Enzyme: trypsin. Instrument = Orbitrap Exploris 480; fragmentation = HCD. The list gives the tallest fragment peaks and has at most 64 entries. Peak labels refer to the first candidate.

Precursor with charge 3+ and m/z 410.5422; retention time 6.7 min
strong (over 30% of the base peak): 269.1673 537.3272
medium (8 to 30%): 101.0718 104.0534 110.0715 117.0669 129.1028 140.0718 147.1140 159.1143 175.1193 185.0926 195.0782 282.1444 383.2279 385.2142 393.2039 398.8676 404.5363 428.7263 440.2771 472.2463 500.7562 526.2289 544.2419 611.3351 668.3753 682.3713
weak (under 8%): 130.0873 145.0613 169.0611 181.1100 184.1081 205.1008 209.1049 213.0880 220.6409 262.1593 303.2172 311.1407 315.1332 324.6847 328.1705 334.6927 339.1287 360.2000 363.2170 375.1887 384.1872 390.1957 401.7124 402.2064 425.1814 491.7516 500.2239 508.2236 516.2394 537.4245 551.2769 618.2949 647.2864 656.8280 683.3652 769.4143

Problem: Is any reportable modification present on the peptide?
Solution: No.

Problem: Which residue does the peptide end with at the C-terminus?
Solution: Arginine (R).

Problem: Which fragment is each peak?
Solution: 537.3272: y4 | 269.1673: y4^2+ | 500.7562: y9^2+ | 104.0534: imm M | 428.7263: y7^2+ | 175.1193: y1 | 110.0715: imm H | 404.5363: precursor-H2O^3+ | 668.3753: y5 | 440.2771: y3 | 385.2142: y6^2+ | 472.2463: y8^2+ | 117.0669: GS-CO internal | 101.0718: a1 | 544.2419: b6-H2O | 220.6409: y3^2+ | 303.2172: y2 | 213.0880: b2-NH3 | 334.6927: y5^2+ | 769.4143: y6 | 145.0613: GS internal | 551.2769: y10^2+ | 491.7516: y9-H2O^2+ | 363.2170: PHK internal

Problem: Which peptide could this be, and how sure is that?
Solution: QTGSSTMPHKR, almost certain, 99%

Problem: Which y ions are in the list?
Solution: y1, y2, y3, y4, y5, y6, y7, y8, y9 and y10.

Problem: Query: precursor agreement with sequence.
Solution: The calculated value is m/z 410.5400, and the resulting error is +5.3 ppm.

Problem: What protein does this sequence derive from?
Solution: Adenylosuccinate lyase (purB, Q6LYM0, Methanococcus maripaludis), residues 272 to 282.

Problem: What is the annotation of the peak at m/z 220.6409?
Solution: At m/z 220.6409: y3^2+, corresponding to the last 3 residues (HKR), charge 2+.